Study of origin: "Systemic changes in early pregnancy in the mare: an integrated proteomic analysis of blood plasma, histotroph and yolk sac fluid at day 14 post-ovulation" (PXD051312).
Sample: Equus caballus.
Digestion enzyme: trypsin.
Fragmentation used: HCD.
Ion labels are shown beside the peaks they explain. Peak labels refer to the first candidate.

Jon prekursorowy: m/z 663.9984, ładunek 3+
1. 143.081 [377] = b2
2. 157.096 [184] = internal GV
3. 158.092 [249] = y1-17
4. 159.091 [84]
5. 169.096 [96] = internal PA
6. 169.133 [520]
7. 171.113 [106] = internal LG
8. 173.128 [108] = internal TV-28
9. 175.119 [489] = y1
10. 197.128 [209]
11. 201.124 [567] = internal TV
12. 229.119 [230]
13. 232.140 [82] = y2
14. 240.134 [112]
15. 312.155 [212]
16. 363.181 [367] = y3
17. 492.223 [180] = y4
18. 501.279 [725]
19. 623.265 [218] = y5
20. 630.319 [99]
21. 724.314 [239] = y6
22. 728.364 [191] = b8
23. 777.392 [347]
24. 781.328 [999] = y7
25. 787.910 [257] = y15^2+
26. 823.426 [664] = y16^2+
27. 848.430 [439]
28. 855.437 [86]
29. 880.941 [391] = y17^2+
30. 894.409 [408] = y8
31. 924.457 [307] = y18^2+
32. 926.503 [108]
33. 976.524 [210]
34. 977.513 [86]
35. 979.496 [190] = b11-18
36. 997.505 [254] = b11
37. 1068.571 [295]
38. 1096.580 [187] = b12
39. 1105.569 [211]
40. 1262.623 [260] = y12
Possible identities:
* AASDAGVRPATVLGTMEMGR [99%]
Mods: none
Chemical formula: C81H140N26O28S2
Calculated monoisotopic mass: 1988.9772 Da
Precursor mass error: -1.9 ppm
Intensity explained: 65%
Bonds covered: 14 of 19
Observed mass: 1988.973 Da
Order not fixed by the main ion series: G6-R8, P9-T11
Probable second peptide in the scan: VEPVDSSGIEKAFEPATGR, charge 3, m/z 663.67; its peaks: b2 229.119, y5 501.279, y6 630.319, y7 777.392, y8 848.430, y9 976.524, y10 1105.569